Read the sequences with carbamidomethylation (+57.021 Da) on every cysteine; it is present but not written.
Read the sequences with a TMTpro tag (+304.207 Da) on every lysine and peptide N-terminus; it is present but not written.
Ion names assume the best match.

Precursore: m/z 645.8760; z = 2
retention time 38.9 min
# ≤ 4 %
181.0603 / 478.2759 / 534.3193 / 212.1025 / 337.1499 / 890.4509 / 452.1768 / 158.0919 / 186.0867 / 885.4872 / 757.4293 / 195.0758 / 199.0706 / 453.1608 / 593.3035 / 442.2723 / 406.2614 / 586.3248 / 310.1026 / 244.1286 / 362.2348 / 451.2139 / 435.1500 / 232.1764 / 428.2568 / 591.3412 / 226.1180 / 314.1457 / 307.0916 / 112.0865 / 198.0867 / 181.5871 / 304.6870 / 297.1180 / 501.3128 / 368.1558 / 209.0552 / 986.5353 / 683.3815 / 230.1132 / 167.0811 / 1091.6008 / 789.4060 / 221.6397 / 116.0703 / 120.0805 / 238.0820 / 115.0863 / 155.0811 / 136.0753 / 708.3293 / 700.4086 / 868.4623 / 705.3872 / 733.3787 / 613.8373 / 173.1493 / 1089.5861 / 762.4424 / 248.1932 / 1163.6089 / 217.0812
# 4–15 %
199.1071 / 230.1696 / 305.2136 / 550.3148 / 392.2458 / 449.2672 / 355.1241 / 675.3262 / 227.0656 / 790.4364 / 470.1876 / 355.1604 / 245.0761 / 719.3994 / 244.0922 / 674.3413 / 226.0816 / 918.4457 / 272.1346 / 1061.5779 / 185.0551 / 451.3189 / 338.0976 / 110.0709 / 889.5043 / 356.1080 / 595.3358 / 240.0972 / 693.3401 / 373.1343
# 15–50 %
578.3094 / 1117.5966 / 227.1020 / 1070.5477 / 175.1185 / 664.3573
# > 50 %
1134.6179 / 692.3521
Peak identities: 112.0865: imm. R-NH3, 158.0919: y1-NH3, 175.1185: y1, 272.1346: y2-NH3, 305.2136: cleaved tag, 406.2614: b1, 501.3128: y4, 534.3193: b2, 591.3412: b3, 683.3815: y6-NH3, 700.4086: y6, 719.3994: b4, 757.4293: y7, 762.4424: a5, 790.4364: b5, 868.4623: y8-NH3, 885.4872: y8, 889.5043: b6
Best hit: TQGQAVLNR [90%]
Theoretical neutral mass: 1289.7376 Da
Precursor mass error: -0.1 ppm
Share of listed intensity explained: 13%
Bond coverage: 7 of 8
Protein match: Aminopeptidase B (Rnpep, Q8VCT3)
Measured neutral mass: 1289.737 Da
Termini: one end was not made by the enzyme
Order taken from the database: L7-N8

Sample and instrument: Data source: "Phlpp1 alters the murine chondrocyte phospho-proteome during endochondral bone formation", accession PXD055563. The specimen is from Mus musculus. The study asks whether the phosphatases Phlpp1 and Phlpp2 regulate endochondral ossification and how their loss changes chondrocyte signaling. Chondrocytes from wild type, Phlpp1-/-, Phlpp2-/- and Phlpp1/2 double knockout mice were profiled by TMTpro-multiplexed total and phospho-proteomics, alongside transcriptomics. Sample details: material: chondrocytes; extract: total protein (unenriched); fraction: 10. Proteolytic enzyme: trypsin. Measurements were performed with Orbitrap Fusion Lumos as the instrument.